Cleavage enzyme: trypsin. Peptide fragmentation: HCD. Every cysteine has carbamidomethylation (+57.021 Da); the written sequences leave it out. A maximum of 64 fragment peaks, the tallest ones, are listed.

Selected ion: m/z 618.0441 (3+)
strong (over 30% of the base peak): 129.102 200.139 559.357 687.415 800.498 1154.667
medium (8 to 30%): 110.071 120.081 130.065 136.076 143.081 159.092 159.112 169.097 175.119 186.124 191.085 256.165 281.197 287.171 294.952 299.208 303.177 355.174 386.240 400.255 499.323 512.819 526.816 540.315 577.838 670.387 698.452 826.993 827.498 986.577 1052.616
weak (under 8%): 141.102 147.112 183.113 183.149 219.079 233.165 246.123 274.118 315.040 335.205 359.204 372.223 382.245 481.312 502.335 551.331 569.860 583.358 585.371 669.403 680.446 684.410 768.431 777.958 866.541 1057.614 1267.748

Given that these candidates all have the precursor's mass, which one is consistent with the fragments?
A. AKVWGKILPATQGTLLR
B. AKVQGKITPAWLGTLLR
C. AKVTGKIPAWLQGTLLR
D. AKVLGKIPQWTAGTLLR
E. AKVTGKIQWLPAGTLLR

Select C (AKVTGKIPAWLQGTLLR).

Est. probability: 99%
Labelled peaks: 175.12 -> y1+ | 502.34 -> y4+ | 559.36 -> y5+ | 687.42 -> y6+ | 800.50 -> y7+ | 986.58 -> y8+ | 1057.61 -> y9+ | 1154.67 -> y10+ | 577.84 -> y10++ | 1267.75 -> y11+ | 826.99 -> y15++ | 200.14 -> b2+ | 299.21 -> b3+ | 400.26 -> b4+ | 585.37 -> b6+ | 698.45 -> b7+ | 866.54 -> b9+ | 1052.62 -> b10+ | 526.82 -> b10++ | 583.36 -> b11++ | 669.40 -> y6-H2O+ | 670.39 -> y6-NH3+ | 335.21 -> y6-H2O++ | 183.11 -> b2-NH3+ | 281.20 -> b3-H2O+ | 141.10 -> b3-H2O++ | 382.25 -> b4-H2O+ | 680.45 -> b7-H2O+ | 169.10 -> int. PA | 186.12 -> int. GK | 287.17 -> int. TGK | 355.17 -> int. PAW | 386.24 -> int. KVTG | 159.09 -> imm W | 827.50 -> y15++ isotope